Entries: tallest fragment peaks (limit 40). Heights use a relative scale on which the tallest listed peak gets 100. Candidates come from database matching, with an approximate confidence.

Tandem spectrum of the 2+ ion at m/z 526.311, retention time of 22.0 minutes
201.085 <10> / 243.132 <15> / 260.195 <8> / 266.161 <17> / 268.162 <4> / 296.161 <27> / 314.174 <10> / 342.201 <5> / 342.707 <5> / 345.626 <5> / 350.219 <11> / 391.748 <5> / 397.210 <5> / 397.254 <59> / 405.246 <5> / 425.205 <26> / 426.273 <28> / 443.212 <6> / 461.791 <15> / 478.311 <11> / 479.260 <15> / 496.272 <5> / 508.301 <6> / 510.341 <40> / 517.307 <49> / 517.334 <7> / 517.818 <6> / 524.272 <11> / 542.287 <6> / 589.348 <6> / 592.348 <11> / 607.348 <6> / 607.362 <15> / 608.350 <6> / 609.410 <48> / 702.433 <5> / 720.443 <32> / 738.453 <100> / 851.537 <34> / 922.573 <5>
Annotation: 260.195 -> y2 +KL, 397.254 -> y3 +H, 510.341 -> y4 +I, 609.410 -> y5 +V, 738.453 -> y6 +E, 851.537 -> y7 +I, 426.273 -> y7(2+), 922.573 -> y8 +A, 461.791 -> y8(2+), 201.085 -> b2 +EA, 314.174 -> b3 +I, 443.212 -> b4 +E, 542.287 -> b5 +V, 720.443 -> y6-H2O, 296.161 -> b3-H2O, 425.205 -> b4-H2O, 524.272 -> b5-H2O, 517.307 -> precursor-H2O(2+), 266.161 -> int(HK), 342.201 -> int(IEV), 350.219 -> int(VIH), 479.260 -> int(EVIH)
Assignment: EAIEVIHKL
Est. probability: 99%
Elemental formula: C48H82N12O14; Bond coverage: 7 of 8; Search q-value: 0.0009; Protein: Neutrophil cytosol factor 1 (Ncf1, Q09014); Observed mass: 1050.607 Da; Residues the ladder does not order: K8-L9

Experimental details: Sample origin: Mus musculus. Conditions of this sample: material: plasma; extract: endogenous peptide extract. Protease treatment was omitted before the peptides were measured. Instrument used: timsTOF HT.